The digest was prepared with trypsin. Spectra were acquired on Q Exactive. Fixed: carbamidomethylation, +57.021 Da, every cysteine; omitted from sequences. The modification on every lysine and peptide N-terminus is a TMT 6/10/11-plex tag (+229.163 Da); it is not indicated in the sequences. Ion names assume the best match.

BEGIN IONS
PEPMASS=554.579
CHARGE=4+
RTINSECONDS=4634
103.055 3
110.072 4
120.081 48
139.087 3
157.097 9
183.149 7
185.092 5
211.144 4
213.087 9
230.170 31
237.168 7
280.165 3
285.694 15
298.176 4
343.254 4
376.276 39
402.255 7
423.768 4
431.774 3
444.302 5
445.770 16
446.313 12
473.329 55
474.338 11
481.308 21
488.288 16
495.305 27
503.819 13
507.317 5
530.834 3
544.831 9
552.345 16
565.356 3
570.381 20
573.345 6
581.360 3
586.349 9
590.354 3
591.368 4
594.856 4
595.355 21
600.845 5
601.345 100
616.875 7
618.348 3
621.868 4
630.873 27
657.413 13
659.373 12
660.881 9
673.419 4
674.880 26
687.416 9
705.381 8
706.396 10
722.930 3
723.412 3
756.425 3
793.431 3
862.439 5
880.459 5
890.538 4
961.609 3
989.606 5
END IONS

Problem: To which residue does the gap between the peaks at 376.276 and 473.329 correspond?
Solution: A difference of 97.053 is observed; it matches proline (P), residue mass 97.053.

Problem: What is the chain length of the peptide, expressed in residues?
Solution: 14 residues long.

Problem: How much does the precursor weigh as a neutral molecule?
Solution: 2214.287 Da, i.e. (m/z − 1.00728) × 4.

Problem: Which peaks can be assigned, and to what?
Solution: 120.081 (imm(F)), 157.097 (int. SP-CO), 183.149 (int. PL-CO), 185.092 (int. SP), 211.144 (int. PL), 213.087 (int. PD), 230.170 (intact tag), 237.168 (y2++), 280.165 (int. PLS-H2O), 285.694 (y3++), 298.176 (int. PLS), 376.276 (y1), 402.255 (b3++), 445.770 (b4++), 473.329 (y2), 495.305 (b5++), 570.381 (y3), 601.345 (b7++), 657.413 (y4), 674.880 (b8++), 723.412 (b9++), 890.538 (b4), 961.609 (a5), 989.606 (b5)

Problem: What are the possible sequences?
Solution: SKESVPDFPLSPPK (99%)